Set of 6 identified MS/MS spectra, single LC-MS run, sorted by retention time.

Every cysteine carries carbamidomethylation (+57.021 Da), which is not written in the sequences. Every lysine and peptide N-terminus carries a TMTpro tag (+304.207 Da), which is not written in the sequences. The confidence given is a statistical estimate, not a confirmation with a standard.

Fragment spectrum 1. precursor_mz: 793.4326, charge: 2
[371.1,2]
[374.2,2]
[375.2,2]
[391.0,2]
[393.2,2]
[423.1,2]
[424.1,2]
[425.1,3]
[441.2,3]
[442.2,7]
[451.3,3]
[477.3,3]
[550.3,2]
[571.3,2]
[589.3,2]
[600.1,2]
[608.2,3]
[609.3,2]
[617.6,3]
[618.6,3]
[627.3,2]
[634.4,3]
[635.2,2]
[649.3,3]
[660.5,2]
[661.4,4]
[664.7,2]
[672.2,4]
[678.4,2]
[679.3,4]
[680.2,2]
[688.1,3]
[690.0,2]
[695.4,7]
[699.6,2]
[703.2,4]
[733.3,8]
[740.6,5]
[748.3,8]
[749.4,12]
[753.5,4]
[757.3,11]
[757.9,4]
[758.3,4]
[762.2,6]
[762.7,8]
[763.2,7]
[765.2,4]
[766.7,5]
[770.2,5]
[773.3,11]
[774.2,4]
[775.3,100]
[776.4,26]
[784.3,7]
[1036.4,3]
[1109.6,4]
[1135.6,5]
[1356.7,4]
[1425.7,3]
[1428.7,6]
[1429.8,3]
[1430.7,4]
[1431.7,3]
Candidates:
- GDTAEEEVK | 0.90
Elemental formula: C55[13C]14H114N12[15N]4O25; Calculated mass: 1584.8492 Da; Precursor neutral mass: 1584.851 Da
Peaks accounted for:
y1 451.3
b2 477.3
b4 649.3
y3-18 661.4
y3 679.3
y3 isotope 680.2
b7 1036.4
y7 1109.6
b8 1135.6

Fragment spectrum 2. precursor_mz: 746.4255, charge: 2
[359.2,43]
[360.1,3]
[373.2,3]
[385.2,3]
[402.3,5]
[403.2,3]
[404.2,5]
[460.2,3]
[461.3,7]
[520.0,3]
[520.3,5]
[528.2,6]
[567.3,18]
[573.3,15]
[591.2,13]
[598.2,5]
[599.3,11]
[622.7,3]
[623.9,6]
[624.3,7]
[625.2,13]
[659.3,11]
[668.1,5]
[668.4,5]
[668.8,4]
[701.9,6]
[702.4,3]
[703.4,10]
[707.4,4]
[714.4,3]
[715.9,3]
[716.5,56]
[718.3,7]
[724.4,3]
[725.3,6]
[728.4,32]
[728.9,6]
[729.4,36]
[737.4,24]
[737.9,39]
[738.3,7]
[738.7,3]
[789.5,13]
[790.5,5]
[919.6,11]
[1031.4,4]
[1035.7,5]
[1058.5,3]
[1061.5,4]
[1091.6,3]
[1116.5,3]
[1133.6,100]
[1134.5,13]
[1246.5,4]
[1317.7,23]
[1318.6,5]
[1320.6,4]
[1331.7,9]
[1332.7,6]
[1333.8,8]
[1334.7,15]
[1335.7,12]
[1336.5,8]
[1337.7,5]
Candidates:
- RLESEVDLAR | 0.99
Elemental formula: C57[13C]7H111N17[15N]2O21; Calculated mass: 1490.8377 Da; Precursor neutral mass: 1490.836 Da
Peaks accounted for:
y3 359.2
y3 isotope 360.1
b1 461.3
b7(2+) 567.3
y5 573.3
b9(2+) 659.3
y6 702.4
b3 703.4
precursor-18(2+) 737.9
y7 789.5
b4 790.5
b5 919.6
b7-17 1116.5
b7 1133.6
b7 isotope 1134.5
b8 1246.5
b9 1317.7
b9 isotope 1318.6

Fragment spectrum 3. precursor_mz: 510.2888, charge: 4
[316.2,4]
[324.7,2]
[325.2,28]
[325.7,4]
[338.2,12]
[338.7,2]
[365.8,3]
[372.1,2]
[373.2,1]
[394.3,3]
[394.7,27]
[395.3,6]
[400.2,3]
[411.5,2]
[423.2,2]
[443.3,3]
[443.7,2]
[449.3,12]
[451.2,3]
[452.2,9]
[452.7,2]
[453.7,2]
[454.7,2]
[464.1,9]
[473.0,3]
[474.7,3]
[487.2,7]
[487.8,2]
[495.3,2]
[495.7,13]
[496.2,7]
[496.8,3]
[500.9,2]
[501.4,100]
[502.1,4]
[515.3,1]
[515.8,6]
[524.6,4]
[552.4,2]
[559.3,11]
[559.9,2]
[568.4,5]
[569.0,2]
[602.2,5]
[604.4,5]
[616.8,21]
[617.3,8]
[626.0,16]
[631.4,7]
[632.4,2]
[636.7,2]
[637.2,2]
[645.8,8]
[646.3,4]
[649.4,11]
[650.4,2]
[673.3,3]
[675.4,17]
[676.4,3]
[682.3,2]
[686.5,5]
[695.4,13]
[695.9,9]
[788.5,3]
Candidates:
- VEAALDSGQDVPTK | 0.99
Elemental formula: C76[13C]14H150N18[15N]4O30; Calculated mass: 2037.1239 Da; Precursor neutral mass: 2037.126 Da
Peaks accounted for:
y3(2+) 325.2
y1 451.2
b7(2+) 495.7
y8-18(2+) 559.3
y8(2+) 568.4
b3 604.4
y9-18(2+) 616.8
y9(2+) 626.0
y3-18 631.4
y3-18 isotope 632.4
y3 649.4
y3 isotope 650.4
b4 675.4
b4 isotope 676.4
b11(2+) 695.4
b5 788.5

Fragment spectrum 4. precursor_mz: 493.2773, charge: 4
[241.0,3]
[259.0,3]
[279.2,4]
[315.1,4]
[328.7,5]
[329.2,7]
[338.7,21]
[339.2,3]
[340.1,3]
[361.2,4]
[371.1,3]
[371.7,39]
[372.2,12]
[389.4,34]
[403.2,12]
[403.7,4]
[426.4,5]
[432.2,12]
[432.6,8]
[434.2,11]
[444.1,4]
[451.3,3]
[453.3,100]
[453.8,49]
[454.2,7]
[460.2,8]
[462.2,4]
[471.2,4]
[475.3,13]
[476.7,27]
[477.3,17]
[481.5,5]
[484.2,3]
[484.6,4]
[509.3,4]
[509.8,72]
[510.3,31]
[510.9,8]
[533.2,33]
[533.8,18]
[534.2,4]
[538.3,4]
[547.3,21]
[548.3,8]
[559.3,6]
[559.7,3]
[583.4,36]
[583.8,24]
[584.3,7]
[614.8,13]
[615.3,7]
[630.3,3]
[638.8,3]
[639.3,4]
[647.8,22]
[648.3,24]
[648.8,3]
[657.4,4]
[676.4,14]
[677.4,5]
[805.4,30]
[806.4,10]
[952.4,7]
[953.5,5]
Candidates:
- EIEEFLYGHPK | 0.99
Elemental formula: C80[13C]14H142N16[15N]4O25; Calculated mass: 1969.0806 Da; Precursor neutral mass: 1969.080 Da
Peaks accounted for:
b3(2+) 338.7
y4(2+) 371.7
y7(3+) 389.4
b4(2+) 403.2
y8(3+) 432.2
b1 434.2
y1 451.3
y5(2+) 453.3
y9(3+) 475.3
b5(2+) 476.7
y6(2+) 509.8
b6(2+) 533.2
b2 547.3
y7(2+) 583.4
b7(2+) 614.8
y8(2+) 647.8
b3 676.4
b3 isotope 677.4
b4 805.4
b4 isotope 806.4
b5 952.4
b5 isotope 953.5

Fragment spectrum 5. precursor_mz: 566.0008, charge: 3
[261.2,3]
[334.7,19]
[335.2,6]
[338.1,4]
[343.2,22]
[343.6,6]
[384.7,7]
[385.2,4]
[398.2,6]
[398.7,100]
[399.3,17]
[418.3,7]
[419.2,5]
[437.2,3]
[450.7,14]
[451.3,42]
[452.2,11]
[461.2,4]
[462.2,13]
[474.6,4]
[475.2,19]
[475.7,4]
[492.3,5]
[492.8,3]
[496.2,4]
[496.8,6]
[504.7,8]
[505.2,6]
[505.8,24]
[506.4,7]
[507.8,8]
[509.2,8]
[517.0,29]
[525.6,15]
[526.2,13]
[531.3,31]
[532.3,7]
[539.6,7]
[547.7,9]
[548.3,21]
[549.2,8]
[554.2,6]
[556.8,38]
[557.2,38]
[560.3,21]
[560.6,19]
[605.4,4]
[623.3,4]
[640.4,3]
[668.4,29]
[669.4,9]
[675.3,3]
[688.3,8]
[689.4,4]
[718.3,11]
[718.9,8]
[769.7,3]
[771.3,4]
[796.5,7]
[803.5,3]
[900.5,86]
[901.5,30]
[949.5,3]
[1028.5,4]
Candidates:
- LLHQPDLITWR | 0.99
Elemental formula: C73[13C]7H127N19[15N]2O19; Calculated mass: 1694.9793 Da; Precursor neutral mass: 1694.981 Da
Peaks accounted for:
b3(2+) 334.7
y2-18 343.2
b4(2+) 398.7
b1 418.3
y7(2+) 450.7
y3 462.2
b6(2+) 504.7
y8-18(2+) 505.8
b2 531.3
b2 isotope 532.3
y4-18 557.2
precursor-18(3+) 560.3
b3 or b9(2+) 668.4
y5 688.3
y5 isotope 689.4
b4 796.5
y6 803.5
y7 900.5
y7 isotope 901.5
y8 1028.5

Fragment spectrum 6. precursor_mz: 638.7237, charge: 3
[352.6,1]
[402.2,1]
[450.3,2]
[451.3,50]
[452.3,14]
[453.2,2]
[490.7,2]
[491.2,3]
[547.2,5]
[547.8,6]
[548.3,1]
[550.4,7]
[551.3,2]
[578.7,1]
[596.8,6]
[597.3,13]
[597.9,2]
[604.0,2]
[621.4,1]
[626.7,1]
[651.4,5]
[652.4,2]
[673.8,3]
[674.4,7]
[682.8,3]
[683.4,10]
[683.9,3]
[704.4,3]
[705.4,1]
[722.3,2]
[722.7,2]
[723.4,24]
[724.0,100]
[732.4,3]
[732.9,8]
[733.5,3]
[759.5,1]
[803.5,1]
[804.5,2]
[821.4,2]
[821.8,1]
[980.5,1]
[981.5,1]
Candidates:
- YAGIGDVIVATVK | 0.98
Elemental formula: C76[13C]14H150N16[15N]4O24; Calculated mass: 1913.1483 Da; Precursor neutral mass: 1913.149 Da
Peaks accounted for:
y1 451.3
y1 isotope 452.3
b7(2+) 490.7
b8(2+) 547.2
y2 550.4
y2 isotope 551.3
b9(2+) 597.3
y3 651.4
y3 isotope 652.4
b11-18(2+) 673.8
b11(2+) 683.4
y4-18 704.4
y4-18 isotope 705.4
b12-18(2+) 723.4
y12(2+) 724.0
b12(2+) 732.4

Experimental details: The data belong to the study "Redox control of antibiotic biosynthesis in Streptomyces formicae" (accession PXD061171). The sample was prepared from Streptomyces formicae. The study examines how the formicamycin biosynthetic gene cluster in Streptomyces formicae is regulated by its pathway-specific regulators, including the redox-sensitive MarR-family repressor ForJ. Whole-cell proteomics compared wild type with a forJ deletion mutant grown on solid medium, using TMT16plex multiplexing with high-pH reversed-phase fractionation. Sample conditions: material: whole-cell biomass; medium: SFM agar; time: 5 days growth. Digestion was done with trypsin. Measured on Orbitrap Eclipse (CID). MS2 resolution: low (0.5 m/z tolerance).